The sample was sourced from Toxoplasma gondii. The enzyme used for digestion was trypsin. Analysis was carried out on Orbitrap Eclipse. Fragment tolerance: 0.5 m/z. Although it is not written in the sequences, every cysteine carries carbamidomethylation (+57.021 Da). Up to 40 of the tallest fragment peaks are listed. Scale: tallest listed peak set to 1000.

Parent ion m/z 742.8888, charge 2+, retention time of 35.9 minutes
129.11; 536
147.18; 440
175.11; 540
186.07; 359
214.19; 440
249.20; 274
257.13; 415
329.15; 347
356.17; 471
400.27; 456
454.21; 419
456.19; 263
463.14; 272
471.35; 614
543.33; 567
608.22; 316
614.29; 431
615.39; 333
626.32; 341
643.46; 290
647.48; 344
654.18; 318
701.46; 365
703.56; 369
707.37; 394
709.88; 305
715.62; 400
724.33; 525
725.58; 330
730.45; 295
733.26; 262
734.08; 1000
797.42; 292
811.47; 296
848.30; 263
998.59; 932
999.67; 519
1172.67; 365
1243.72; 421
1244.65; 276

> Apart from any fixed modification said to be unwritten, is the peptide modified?
Negative.

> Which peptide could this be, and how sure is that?
1. QLASSPSSLAPSPSR: 98%

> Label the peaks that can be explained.
734.08 p-H2O(2+), 998.59 y10, 543.33 y5, 175.11 y1, 999.67 y10 isotope, 400.27 b4, 214.19 a2, 614.29 y6, 1243.72 y13, 1172.67 y12, 730.45 a8, 797.42 y8-NH3, 643.46 a7, 1244.65 y13 isotope

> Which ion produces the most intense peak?
The peak at m/z 734.08 comes from p-H2O(2+), that is, the whole peptide after loss of water.

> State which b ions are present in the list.
b4.